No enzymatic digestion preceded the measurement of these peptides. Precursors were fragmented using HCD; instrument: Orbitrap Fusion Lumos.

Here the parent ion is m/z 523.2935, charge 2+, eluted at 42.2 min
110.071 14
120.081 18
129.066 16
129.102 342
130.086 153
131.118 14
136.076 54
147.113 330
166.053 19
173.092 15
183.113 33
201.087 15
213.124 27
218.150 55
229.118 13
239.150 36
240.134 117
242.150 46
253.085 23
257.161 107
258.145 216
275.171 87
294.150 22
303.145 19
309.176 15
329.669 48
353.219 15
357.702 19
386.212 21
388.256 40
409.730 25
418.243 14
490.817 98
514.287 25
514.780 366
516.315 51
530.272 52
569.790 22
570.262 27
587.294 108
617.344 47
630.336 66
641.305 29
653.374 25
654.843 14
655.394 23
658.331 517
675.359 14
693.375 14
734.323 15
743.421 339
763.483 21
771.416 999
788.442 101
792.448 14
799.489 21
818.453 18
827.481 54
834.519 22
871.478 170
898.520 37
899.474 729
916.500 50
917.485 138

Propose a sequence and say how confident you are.
#1 (pyro)-QVYRGALQK 99%

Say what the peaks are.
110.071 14 unassigned
120.081 18 unassigned
129.066 16 internal GA
129.102 342 y1-H2O
130.086 153 y1-NH3
131.118 14 unassigned
136.076 54 imm(Y)
147.113 330 y1
166.053 19 unassigned
173.092 15 unassigned
183.113 33 a2
201.087 15 unassigned
213.124 27 unassigned
218.150 55 unassigned
229.118 13 unassigned
239.150 36 unassigned
240.134 117 unassigned
242.150 46 internal LQ
253.085 23 unassigned
257.161 107 y2-H2O
258.145 216 y2-NH3
275.171 87 y2
294.150 22 b5 2+
303.145 19 unassigned
309.176 15 unassigned
329.669 48 b6 2+
353.219 15 unassigned
357.702 19 unassigned
386.212 21 b7 2+
388.256 40 y3
409.730 25 y7-NH3 2+
418.243 14 y7 2+
490.817 98 unassigned
514.287 25 p-H2O 2+
514.780 366 p-NH3 2+
516.315 51 y5
530.272 52 b4
569.790 22 unassigned
570.262 27 b5-NH3
587.294 108 b5
617.344 47 unassigned
630.336 66 a6
641.305 29 b6-NH3
653.374 25 unassigned
654.843 14 unassigned
655.394 23 y6-NH3
658.331 517 b6
675.359 14 unassigned
693.375 14 unassigned
734.323 15 unassigned
743.421 339 a7
763.483 21 unassigned
771.416 999 b7
788.442 101 unassigned
792.448 14 unassigned
799.489 21 unassigned
818.453 18 y7-NH3
827.481 54 unassigned
834.519 22 unassigned
871.478 170 a8
898.520 37 unassigned
899.474 729 b8
916.500 50 unassigned
917.485 138 unassigned

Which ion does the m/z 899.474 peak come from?
That's b8 at m/z 899.474, in other words the first 8 residues (QVYRGALQ), charge 1+.

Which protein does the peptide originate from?
Interferon-induced GTP-binding protein Mx1 (MX1, P20591), residues 536 to 544.

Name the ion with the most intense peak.
m/z 771.416 corresponds to b7, i.e. the first 7 residues (QVYRGAL), charge 1+.

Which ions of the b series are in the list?
b4, b5, b6, b7 and b8.